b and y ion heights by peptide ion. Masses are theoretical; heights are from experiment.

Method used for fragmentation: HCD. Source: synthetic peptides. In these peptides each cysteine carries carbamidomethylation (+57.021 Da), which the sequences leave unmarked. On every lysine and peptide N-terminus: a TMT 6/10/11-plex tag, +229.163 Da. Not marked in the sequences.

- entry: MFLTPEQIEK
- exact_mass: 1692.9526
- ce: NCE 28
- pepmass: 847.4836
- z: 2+
    361.211 36 (b1)
    376.276 33 (y1)
    486.782 5 (y6²⁺)
    505.318 17 (y2)
    508.279 38 (b2)
    618.402 11 (y3)
    621.363 48 (b3)
    722.411 92 (b4)
    746.461 12 (y4)
    875.504 4 (y5)
    948.506 11 (b6)
    972.556 100 (y6)
    1073.604 33 (y7)
    1076.565 8 (b7)
    1186.688 17 (y8)
    1189.649 9 (b8)
    1318.691 10 (b9)
    1333.756 16 (y9)
$$$$

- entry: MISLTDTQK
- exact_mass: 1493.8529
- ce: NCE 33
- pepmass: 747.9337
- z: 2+
    361.211 98 (b1)
    376.276 40 (y1)
    474.295 60 (b2)
    504.334 19 (y2)
    561.327 41 (b3)
    605.382 100 (y3)
    674.411 30 (b4)
    720.409 26 (y4)
    775.459 18 (b5)
    821.457 41 (y5)
    890.485 81 (b6)
    934.541 22 (y6)
    991.533 14 (b7)
    1021.573 69 (y7)
    1119.592 15 (b8)
    1134.657 47 (y8)
$$$$

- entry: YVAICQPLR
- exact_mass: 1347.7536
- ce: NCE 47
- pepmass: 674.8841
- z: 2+
    175.119 75 (y1)
    288.203 18 (y2)
    385.256 19 (y3)
    393.234 64 (b1)
    492.302 57 (b2)
    513.314 5 (y4)
    563.339 100 (b3)
    673.345 6 (y5)
    676.423 33 (b4)
    786.429 5 (y6)
    836.454 10 (b5)
    857.466 9 (y7)
    956.535 6 (y8)
    964.512 3 (b6)
$$$$

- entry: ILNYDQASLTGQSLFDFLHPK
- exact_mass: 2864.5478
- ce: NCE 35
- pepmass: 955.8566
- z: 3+
    305.697 5 (y3²⁺)
    343.254 17 (b1)
    376.276 26 (y1)
    456.338 10 (b2)
    473.328 100 (y2)
    570.381 13 (b3)
    610.387 14 (y3)
    723.471 4 (y4)
    733.445 9 (b4)
    848.472 17 (b5)
    870.540 5 (y5)
    976.530 13 (b6)
    985.567 6 (y6)
    1047.567 14 (b7)
    1132.635 7 (y7)
    1134.599 16 (b8)
    1245.719 5 (y8)
    1247.683 9 (b9)
    1332.751 3 (y9)
    1405.752 2 (b11)
    1517.831 3 (y11)
$$$$

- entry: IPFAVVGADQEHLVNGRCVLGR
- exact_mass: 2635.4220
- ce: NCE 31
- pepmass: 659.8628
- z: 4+
    175.119 8 (y1)
    343.254 17 (b1)
    427.572 2 (y11³⁺)
    466.248 2 (y8²⁺)
    515.782 4 (y9²⁺)
    551.614 3 (y14³⁺)
    572.324 7 (y10²⁺)
    575.293 5 (y15³⁺)
    587.375 15 (b3)
    594.301 17 (y16³⁺)
    640.854 15 (y11²⁺)
    658.413 60 (b4)
    705.375 11 (y12²⁺)
    747.401 4 (b12²⁺)
    757.481 52 (b5)
    765.399 4 (y21³⁺)
    769.404 20 (y13²⁺)
    817.446 3 (y7)
    826.918 19 (y14²⁺)
    853.477 3 (b14²⁺)
    856.549 7 (b6)
    862.436 15 (y15²⁺)
    890.947 100 (y16²⁺)
    910.499 6 (b15²⁺)
    913.571 3 (b7)
    931.489 3 (y8)
    940.481 42 (y17²⁺)
    990.016 8 (y18²⁺)
    1025.534 6 (y19²⁺)
    1099.635 4 (b9)
$$$$

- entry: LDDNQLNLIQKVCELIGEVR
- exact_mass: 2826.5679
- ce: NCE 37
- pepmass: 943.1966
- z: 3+
    175.119 67 (y1)
    274.187 67 (y2)
    343.254 100 (b1)
    458.281 50 (b2)
    460.251 33 (y4)
    573.308 88 (b3)
    686.420 25 (y6)
    687.351 25 (b4)
    716.413 12 (y10²⁺)
    780.443 17 (y11²⁺)
    815.410 67 (b5)
    836.984 12 (y12²⁺)
    877.514 33 (b11²⁺)
    893.527 29 (y13²⁺)
    927.048 17 (b12²⁺)
    928.494 38 (b6)
    950.548 17 (y14²⁺)
    975.493 38 (y8)
    1007.090 17 (y15²⁺)
    1042.537 50 (b7)
    1071.585 29 (b14²⁺)
    1074.561 33 (y9)
    1128.141 50 (y17²⁺)
    1155.621 21 (b8)
    1243.168 12 (y19²⁺)
    1327.235 17 (b19²⁺)
    1431.819 12 (y10)
    1559.878 12 (y11)
$$$$

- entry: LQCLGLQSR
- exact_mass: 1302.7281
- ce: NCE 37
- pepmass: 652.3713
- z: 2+
    175.119 50 (y1)
    262.151 11 (y2)
    343.254 50 (b1)
    390.210 8 (y3)
    471.313 35 (b2)
    503.294 5 (y4)
    560.315 25 (y5)
    631.344 53 (b3)
    673.399 17 (y6)
    744.428 26 (b4)
    801.449 100 (b5)
    833.430 31 (y7)
    914.533 42 (b6)
    961.488 58 (y8)
    1042.592 19 (b7)
    1129.624 19 (b8)
$$$$

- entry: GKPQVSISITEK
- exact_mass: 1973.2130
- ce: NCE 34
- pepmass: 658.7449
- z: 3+
    287.192 3 (b1)
    303.687 2 (y3²⁺)
    322.728 26 (b2²⁺)
    371.255 2 (b3²⁺)
    376.276 39 (y1)
    435.284 48 (b4²⁺)
    484.818 55 (b5²⁺)
    505.318 24 (y2)
    528.334 100 (b6²⁺)
    584.876 51 (b7²⁺)
    606.366 59 (y3)
    628.392 67 (b8²⁺)
    644.450 8 (b2)
    665.893 2 (y10²⁺)
    684.934 12 (b9²⁺)
    719.450 15 (y4)
    735.458 8 (b10²⁺)
    799.980 5 (b11²⁺)
    806.482 34 (y5)
    844.522 2 (y11²⁺)
    869.561 2 (b4)
    919.566 8 (y6)
    968.629 2 (b5)
    1006.598 12 (y7)
    1055.661 3 (b6)
    1105.667 2 (y8)
    1168.745 2 (b7)
    1255.777 1 (b8)
    1330.778 4 (y10)
$$$$

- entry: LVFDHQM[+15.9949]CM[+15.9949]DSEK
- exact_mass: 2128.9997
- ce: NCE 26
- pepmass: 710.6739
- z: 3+
    343.254 12 (b1)
    376.276 41 (y1)
    421.242 27 (b5²⁺)
    427.710 2 (y5²⁺)
    442.323 9 (b2)
    485.271 100 (b6²⁺)
    505.318 23 (y2)
    507.725 12 (y6²⁺)
    558.789 70 (b7²⁺)
    581.243 19 (y7²⁺)
    589.391 6 (b3)
    592.350 66 (y3)
    638.804 30 (b8²⁺)
    645.272 27 (y8²⁺)
    704.418 64 (b4)
    707.377 44 (y4)
    712.322 15 (b9²⁺)
    713.802 24 (y9²⁺)
    769.836 40 (b10²⁺)
    771.315 4 (y10²⁺)
    813.352 8 (b11²⁺)
    841.477 65 (b5)
    844.849 4 (y11²⁺)
    854.413 19 (y5)
    877.873 9 (b12²⁺)
    894.384 8 (y12²⁺)
    969.536 15 (b6)
    1014.443 30 (y6)
    1161.479 17 (y7)
$$$$